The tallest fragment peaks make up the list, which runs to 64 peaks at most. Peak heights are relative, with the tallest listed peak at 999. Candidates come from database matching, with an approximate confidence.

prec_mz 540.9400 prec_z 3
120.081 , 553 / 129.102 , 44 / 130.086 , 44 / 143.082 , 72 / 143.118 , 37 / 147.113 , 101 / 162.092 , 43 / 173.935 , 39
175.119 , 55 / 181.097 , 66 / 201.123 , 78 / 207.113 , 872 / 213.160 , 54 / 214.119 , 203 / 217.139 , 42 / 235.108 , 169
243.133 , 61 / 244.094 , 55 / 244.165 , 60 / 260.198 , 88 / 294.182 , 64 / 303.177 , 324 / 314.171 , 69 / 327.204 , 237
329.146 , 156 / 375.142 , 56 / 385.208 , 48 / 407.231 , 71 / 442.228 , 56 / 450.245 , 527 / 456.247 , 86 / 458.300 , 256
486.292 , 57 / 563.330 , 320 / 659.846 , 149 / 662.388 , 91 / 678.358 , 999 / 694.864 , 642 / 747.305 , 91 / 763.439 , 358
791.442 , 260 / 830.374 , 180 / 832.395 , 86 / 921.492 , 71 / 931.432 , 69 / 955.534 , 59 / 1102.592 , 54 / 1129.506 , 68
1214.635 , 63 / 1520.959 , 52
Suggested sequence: AALEAMNELDLFGAR (confidence 99%)
Formula: C70H113N19O23S | Calculated mass: 1619.7977 Da | Precursor error: +0.3 ppm | Explained intensity: 43% | Backbone bonds with an ion: 9 of 14 | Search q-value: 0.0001 | Neutral mass: 1619.798 Da
Assigned peaks:
120.081 , 553 [imm. F] / 129.102 , 44 [?] / 130.086 , 44 [?] / 143.082 , 72 [b(2)] / 143.118 , 37 [?] / 147.113 , 101 [?] / 162.092 , 43 [?] / 173.935 , 39 [?]
175.119 , 55 [y(1)] / 181.097 , 66 [?] / 201.123 , 78 [?] / 207.113 , 872 [?] / 213.160 , 54 [?] / 214.119 , 203 [?] / 217.139 , 42 [?] / 235.108 , 169 [?]
243.133 , 61 [int(LE)] / 244.094 , 55 [int(NE)] / 244.165 , 60 [?] / 260.198 , 88 [?] / 294.182 , 64 [?] / 303.177 , 324 [y(3)] / 314.171 , 69 [int(ALE)] / 327.204 , 237 [?]
329.146 , 156 [?] / 375.142 , 56 [?] / 385.208 , 48 [b(4)] / 407.231 , 71 [?] / 442.228 , 56 [?] / 450.245 , 527 [y(4)] / 456.247 , 86 [b(5)] / 458.300 , 256 [?]
486.292 , 57 [?] / 563.330 , 320 [y(5)] / 659.846 , 149 [?] / 662.388 , 91 [?] / 678.358 , 999 [y(6)] / 694.864 , 642 [?] / 747.305 , 91 [?] / 763.439 , 358 [?]
791.442 , 260 [y(7)] / 830.374 , 180 [b(8)] / 832.395 , 86 [?] / 921.492 , 71 [?] / 931.432 , 69 [?] / 955.534 , 59 [?] / 1102.592 , 54 [?] / 1129.506 , 68 [?]
1214.635 , 63 [?] / 1520.959 , 52 [?]

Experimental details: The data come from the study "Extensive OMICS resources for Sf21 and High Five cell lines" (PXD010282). Species listed for the study: Spodoptera frugiperda and Trichoplusia ni. Experimental condition: strain: High Five; material: cells; extract: tryptic peptides, high pH reversed-phase prefractionated; method: MaxQuant Andromeda peak list, HCD FTMS. The digest was prepared with trypsin. Peaks come from MaxQuant's processed lists, in which most multiply charged fragments are given as 1+.